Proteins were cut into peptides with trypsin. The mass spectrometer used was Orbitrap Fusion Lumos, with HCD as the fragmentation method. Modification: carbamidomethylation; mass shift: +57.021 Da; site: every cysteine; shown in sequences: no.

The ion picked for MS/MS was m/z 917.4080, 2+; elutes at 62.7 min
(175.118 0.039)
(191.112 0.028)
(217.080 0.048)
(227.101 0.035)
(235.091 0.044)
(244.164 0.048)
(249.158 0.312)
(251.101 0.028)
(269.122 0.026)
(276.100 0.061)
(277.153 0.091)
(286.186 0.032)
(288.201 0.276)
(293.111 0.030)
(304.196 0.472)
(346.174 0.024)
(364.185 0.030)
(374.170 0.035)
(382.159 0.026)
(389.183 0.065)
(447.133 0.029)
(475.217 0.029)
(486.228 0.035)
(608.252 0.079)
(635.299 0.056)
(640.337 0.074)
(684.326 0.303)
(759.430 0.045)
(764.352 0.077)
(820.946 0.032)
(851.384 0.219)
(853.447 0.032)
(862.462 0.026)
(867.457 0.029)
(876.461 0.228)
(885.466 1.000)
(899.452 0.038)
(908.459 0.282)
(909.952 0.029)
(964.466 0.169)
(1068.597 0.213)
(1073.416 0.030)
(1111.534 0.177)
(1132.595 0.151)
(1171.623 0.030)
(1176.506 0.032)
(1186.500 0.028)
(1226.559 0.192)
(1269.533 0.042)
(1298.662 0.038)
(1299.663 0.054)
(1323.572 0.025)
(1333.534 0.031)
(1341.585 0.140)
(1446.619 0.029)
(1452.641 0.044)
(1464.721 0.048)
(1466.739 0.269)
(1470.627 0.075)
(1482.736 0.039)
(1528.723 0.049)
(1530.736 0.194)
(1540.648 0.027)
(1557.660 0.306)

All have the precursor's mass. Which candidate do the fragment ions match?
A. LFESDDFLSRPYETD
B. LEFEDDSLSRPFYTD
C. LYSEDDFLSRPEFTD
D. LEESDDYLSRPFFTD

The answer is LYSEDDFLSRPEFTD, option C.

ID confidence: very strong, 99%
Marked peaks: {"217.080": "y2-H2O", "235.091": "y2", "249.158": "a2", "277.153": "b2", "346.174": "b3-H2O", "364.185": "b3", "374.170": "internal PEF", "382.159": "y3", "447.133": "internal SEDD", "475.217": "b4-H2O", "608.252": "b5", "764.352": "y6", "851.384": "y7", "964.466": "y8", "1111.534": "y9", "1226.559": "b10", "1323.572": "y11-H2O", "1341.585": "y11", "1470.627": "y12", "1557.660": "y13"}